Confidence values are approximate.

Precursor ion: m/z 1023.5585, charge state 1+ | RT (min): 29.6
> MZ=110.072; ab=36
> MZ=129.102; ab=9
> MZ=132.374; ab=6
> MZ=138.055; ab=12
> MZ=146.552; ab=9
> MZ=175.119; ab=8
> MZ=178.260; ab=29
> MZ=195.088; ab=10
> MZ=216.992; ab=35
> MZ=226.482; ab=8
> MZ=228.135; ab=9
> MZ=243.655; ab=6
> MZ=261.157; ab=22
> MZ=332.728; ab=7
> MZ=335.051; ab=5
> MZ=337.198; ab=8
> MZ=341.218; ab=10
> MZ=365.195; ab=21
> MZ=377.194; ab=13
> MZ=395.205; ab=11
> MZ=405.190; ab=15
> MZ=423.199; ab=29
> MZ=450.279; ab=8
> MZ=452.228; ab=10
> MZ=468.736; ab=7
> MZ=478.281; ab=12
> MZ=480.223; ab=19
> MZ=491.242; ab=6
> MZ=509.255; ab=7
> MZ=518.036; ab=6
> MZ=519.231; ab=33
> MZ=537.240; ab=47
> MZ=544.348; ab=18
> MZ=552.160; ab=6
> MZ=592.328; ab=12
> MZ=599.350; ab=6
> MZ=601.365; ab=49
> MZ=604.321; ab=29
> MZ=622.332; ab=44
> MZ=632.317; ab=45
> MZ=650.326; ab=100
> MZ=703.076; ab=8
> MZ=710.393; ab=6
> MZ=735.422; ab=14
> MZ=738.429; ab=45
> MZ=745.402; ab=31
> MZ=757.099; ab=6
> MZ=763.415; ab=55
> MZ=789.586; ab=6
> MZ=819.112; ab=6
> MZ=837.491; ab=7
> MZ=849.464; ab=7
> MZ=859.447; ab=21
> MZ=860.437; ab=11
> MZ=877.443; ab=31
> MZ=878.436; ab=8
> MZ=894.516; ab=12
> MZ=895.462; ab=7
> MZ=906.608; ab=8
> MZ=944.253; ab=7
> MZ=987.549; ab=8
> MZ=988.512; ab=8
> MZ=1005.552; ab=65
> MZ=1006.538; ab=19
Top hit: EGVHGGLINK (prob. 99%)
Calculated mass: 1022.5509 Da; Precursor error: +0.3 ppm; Matched intensity: 70%; Backbone bonds with an ion: 9 of 9; Protein's organism: Homo sapiens; Residues whose order the peaks leave open: none
Matched peaks: y2 = 261.157, y5 = 544.348, y6 = 601.365, y7 = 738.429, y8 = 837.491, y9 = 894.516, b4 = 423.199, b5 = 480.223, b6 = 537.240, b7 = 650.326, b8 = 763.415, b9 = 877.443, y1-H2O = 129.102, b6-H2O = 519.231, b7-H2O = 632.317, b8-H2O = 745.402, b9-H2O = 859.447, b9-NH3 = 860.437, a4 = 395.205, a5 = 452.228, a7 = 622.332, a9 = 849.464, p-H2O = 1005.552, p-NH3 = 1006.538, int HG = 195.088, int IN = 228.135, int LIN = 341.218, int HGGL = 365.195, imm. H = 110.072

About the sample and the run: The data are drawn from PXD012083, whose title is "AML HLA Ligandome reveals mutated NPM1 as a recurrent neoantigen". Sample from Homo sapiens. Recorded for this sample: clinical group: acute myeloid leukemia; extract: HLA-bound peptides (immunoprecipitation). Which protease was used? None; the peptides were measured undigested. Which fragmentation method? HCD.